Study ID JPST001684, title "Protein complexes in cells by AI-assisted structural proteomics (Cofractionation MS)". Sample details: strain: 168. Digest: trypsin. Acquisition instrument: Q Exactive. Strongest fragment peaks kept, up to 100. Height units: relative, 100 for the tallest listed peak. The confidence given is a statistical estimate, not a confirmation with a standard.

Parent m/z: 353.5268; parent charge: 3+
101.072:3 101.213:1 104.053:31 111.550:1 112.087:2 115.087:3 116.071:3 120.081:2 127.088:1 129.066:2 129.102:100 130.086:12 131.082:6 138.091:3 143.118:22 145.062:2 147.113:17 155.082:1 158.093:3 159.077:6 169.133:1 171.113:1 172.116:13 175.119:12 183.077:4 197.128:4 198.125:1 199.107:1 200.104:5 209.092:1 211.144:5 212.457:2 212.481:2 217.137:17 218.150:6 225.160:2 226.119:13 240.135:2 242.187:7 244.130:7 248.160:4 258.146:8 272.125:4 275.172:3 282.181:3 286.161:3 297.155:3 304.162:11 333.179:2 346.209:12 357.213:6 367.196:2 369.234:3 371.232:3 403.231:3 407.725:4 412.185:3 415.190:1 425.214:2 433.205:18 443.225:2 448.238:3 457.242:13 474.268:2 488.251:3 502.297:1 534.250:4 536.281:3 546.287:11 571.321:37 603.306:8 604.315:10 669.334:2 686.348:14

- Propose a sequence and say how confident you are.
  1) MLKDPQAQK, 99%

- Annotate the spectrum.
  147.113 = y1, 275.172 = y2, 138.091 = y2++, 346.209 = y3, 474.268 = y4, 571.321 = y5, 286.161 = y5++, 686.348 = y6, 407.725 = y7++, 488.251 = b4, 129.102 = y1-H2O, 130.086 = y1-NH3, 258.146 = y2-NH3, 457.242 = y4-NH3, 217.137 = a2, 297.155 = internal PQA, 357.213 = internal LKD, 412.185 = internal DPQA, 425.214 = internal PQAQ, 101.072 = Q immonium, 104.053 = M immonium

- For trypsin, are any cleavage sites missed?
  The count is 1, after K3.

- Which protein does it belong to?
  Uncharacterized protein YjlC (yjlC, O34633), residues 113 to 121.